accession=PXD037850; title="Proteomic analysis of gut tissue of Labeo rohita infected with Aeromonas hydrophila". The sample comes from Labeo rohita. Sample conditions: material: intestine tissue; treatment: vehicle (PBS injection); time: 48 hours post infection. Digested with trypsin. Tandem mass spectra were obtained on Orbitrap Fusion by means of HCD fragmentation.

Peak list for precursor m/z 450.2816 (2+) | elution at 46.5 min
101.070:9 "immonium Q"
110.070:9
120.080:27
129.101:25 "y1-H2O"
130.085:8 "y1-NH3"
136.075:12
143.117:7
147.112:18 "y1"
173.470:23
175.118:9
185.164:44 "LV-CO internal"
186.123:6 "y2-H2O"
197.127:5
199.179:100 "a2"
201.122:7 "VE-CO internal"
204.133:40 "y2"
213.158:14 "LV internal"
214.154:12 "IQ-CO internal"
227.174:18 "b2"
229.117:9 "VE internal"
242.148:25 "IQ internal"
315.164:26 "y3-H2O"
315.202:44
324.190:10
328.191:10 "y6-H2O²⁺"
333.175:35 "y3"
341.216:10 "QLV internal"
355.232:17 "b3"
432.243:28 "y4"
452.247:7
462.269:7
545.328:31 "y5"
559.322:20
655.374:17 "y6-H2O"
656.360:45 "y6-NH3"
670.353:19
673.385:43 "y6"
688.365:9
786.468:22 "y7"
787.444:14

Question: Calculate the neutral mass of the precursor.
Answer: 898.549 Da, obtained as 2 × (m/z − 1.00728).

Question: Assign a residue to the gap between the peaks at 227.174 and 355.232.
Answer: The spacing comes out at 128.058. That corresponds to glutamine (Q), residue mass 128.059.

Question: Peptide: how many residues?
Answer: 8 residues long.

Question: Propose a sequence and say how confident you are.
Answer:
  IIQLVEGK | near certain, 99%

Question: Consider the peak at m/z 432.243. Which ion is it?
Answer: m/z 432.243 is y4: the last 4 residues (VEGK), charge 1+.

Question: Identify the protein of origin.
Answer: 3'(2'),5'-bisphosphate nucleotidase 1 (H4Q32_014517, A0ABQ8LM84), residues 225 to 232 (other genes whose proteins hold it: 1).

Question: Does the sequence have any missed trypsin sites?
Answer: Count: 0.

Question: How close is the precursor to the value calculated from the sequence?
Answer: Using the theoretical m/z of 450.2817, one obtains an error of -0.1 ppm.